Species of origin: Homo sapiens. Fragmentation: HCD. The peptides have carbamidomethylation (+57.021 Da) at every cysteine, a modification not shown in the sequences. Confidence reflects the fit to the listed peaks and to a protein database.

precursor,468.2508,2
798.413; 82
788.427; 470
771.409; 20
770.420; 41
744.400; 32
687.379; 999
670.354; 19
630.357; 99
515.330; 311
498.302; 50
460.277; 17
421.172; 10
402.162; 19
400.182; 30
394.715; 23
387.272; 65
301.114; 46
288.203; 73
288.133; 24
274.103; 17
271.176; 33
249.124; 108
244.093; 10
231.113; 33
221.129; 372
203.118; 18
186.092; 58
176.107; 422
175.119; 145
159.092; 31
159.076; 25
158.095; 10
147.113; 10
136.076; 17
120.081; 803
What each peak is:
mz,ion
120.081,Imm-F
158.095,y1-NH3+
159.076,internal TG
175.119,y1+
221.129,a2+
231.113,b2-H2O+
244.093,internal DQ
249.124,b2+
271.176,y2-NH3+
274.103,internal TGD
288.133,b3-H2O+
288.203,y2+
301.114,internal GDQ
387.272,y3+
394.715,y7++
400.182,internal GDQV
402.162,internal TGDQ
421.172,b4+
498.302,y4-NH3+
515.330,y4+
630.357,y5+
670.354,y6-NH3+
687.379,y6+
770.420,y7-H2O+
788.427,y7+
Candidate: FTGDQVLR - 0.99
Formula: C41H66N12O13
Calculated monoisotopic mass: 934.4872 Da
Precursor mass error: -0.2 ppm
Intensity explained: 84%
Bond coverage: 7 of 7
Protein: Carboxypeptidase A5 (CPA5, Q8WXQ8)
Observed mass: 934.487 Da